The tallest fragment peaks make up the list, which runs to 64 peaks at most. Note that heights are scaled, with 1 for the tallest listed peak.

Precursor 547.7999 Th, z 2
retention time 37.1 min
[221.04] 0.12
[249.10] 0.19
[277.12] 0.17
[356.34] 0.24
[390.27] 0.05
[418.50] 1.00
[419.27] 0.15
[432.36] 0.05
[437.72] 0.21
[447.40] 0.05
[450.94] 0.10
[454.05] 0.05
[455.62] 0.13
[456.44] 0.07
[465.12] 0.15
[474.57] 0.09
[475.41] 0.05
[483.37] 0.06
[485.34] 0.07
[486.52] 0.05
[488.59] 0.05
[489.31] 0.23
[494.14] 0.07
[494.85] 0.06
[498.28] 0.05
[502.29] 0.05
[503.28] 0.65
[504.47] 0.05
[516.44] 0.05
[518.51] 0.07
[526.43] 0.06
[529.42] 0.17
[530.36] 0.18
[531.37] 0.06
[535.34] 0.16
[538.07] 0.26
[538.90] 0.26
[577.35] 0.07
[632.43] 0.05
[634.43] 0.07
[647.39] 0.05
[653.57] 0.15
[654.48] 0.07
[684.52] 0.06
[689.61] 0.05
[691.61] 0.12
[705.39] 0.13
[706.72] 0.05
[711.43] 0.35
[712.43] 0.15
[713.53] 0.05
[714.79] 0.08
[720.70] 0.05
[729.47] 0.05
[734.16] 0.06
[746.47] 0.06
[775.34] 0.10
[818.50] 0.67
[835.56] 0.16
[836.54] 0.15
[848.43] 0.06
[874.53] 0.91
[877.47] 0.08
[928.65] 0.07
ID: YILKEQVMA
Posterior probability: 98%
Next best: none close
Modified residues: none; Mass error: +1.0 ppm; Bonds covered: 7 of 8; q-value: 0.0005; Neutral mass: 1093.585 Da
Peak assignments:
y2	221.04
y5	577.35
y6	705.39
y7	818.50
b2	277.12
b3	390.27
b5	647.39
b6	775.34
b7	874.53
b8++	503.28
a2	249.10

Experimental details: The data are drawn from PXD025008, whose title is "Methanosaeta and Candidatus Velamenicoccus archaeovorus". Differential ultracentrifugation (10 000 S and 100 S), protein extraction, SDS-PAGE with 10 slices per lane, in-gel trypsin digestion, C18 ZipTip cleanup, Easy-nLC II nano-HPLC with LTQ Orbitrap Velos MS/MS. Recorded for this sample: run type: fraction series; organism: Methanosaeta and Candidatus Velamenicoccus archaeovorus (enrichment culture); material: cells; medium: methanogenic medium with limonene as carbon source; fraction: gel slice 10. The sample was digested using trypsin. The measurements used LTQ Orbitrap Velos as the mass spectrometer and CID for fragmentation. Low-resolution MS/MS; allow 0.5 m/z on fragment masses.